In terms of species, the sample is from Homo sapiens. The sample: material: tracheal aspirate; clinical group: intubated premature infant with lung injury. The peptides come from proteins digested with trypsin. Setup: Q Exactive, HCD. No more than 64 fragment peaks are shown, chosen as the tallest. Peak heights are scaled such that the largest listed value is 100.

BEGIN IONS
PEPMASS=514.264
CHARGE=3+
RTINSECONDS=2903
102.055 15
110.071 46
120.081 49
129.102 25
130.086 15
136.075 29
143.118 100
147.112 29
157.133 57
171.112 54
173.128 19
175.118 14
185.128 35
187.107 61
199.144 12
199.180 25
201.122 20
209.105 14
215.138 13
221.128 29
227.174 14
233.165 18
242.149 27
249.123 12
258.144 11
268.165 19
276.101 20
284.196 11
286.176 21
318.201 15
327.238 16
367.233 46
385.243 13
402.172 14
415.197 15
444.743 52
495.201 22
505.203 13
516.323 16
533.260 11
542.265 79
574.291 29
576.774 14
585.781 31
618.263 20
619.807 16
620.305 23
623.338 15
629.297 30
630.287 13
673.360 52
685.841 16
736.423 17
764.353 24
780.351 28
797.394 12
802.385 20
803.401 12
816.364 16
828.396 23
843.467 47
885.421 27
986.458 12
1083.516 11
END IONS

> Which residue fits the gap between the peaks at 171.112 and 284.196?
The interval measures 113.084 and matches leucine or isoleucine (L/I), residue mass 113.084.

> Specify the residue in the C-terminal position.
K, that is, lysine.

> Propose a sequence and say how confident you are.
1. GLLSSPTGPLSSC[Carbamidomethyl]HK [very high]

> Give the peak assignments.
a2+ (143.118), y10++ (542.265), b2+ (171.112), immonium H (110.071), y11++ (585.781), y12++ (629.297), y1+ (147.112), y8+ (885.421), y1-H2O+ (129.102), y7+ (828.396), y5+ (618.263), int(GPL) (268.165), y13++ (685.841), y1-NH3+ (130.086), y11-H2O++ (576.774), y9+ (986.458), y10+ (1083.516), b3+ (284.196), y10-H2O++ (533.260)